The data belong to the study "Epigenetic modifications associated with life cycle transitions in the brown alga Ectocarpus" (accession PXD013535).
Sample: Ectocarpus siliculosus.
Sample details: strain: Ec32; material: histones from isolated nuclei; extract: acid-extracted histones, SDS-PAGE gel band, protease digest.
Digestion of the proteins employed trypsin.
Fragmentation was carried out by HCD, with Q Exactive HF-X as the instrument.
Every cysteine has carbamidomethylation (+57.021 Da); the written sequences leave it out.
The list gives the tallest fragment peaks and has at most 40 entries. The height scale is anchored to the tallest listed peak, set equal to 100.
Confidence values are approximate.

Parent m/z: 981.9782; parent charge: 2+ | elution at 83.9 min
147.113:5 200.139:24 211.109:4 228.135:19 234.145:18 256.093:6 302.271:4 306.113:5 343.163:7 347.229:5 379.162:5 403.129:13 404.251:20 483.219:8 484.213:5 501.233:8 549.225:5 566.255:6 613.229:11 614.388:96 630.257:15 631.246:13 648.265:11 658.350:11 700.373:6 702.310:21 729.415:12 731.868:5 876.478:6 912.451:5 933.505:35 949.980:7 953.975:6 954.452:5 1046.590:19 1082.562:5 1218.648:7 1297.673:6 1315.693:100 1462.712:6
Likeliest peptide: NLDGTM[Oxidation]PGDIGFDPLGLSK
How sure: 99%
Calculated monoisotopic mass: 1961.9404 Da
Precursor mass error: +0.7 ppm
Bonds covered: 14 of 18
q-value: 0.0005
From protein: Light harvesting complex protein (LHCP49, D7G3A4)
Protein positions: 51-69
Neutral mass: 1961.942 Da
Specificity: one end was not made by the enzyme
Stretches of unproven order: N1-L2, G4-T5, G8-D9, P14-L15
Ions assigned: y1 147.113, a2 200.139, b2-NH3 211.109, b2 228.135, y2 234.145, internal GTM[Oxidation] 306.113, b3 343.163, y3 347.229, y4 404.251, b5-H2O 483.219, b5 501.233, y6 614.388, b6-H2O 630.257, b6-NH3 631.246, b6 648.265, y13^2 658.350, y7 729.415, y14^2 731.868, y8 876.478, y9 933.505, precursor-CH4SO^2 949.980, y10 1046.590, y12 1218.648, y13-H2O 1297.673, y13 1315.693